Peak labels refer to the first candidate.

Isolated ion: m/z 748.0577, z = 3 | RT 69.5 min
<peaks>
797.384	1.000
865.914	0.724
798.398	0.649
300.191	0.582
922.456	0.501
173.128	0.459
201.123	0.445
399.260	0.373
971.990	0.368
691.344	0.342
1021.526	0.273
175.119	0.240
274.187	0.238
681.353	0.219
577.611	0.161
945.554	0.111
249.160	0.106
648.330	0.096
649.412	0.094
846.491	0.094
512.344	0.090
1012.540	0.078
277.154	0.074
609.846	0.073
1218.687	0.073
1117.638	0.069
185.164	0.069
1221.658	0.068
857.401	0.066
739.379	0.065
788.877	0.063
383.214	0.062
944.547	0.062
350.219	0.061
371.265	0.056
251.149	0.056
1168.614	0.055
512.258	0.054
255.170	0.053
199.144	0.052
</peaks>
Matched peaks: 175.119 [y1], 383.214 [y3], 512.258 [y4], 691.344 [y12²⁺], 797.384 [y14²⁺], 865.914 [y15²⁺], 922.456 [y16²⁺], 971.990 [y17²⁺], 648.330 [y17³⁺], 1021.526 [y18²⁺], 681.353 [y18³⁺], 201.123 [b2], 300.191 [b3], 399.260 [b4], 512.344 [b5], 788.877 [y14-NH3²⁺], 857.401 [y15-NH3²⁺], 173.128 [a2], 371.265 [a4], 199.144 [VV internal], 251.149 [IH internal], 350.219 [VIH internal]
Leading candidate: SIVVIHPDTGRELSPEEAHR (good, 90%)
Mods: none; Calculated monoisotopic mass: 2241.1502 Da; Mass error: +0.5 ppm; Matched intensity: 74%; Protein's organism: Homo sapiens; Residues whose order the peaks leave open: S1-I2, P7-D8, T9-E16, A18-H19

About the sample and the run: Species in the dataset: Homo sapiens and Mus musculus. Digestion was done with trypsin. Spectrometer: Q Exactive.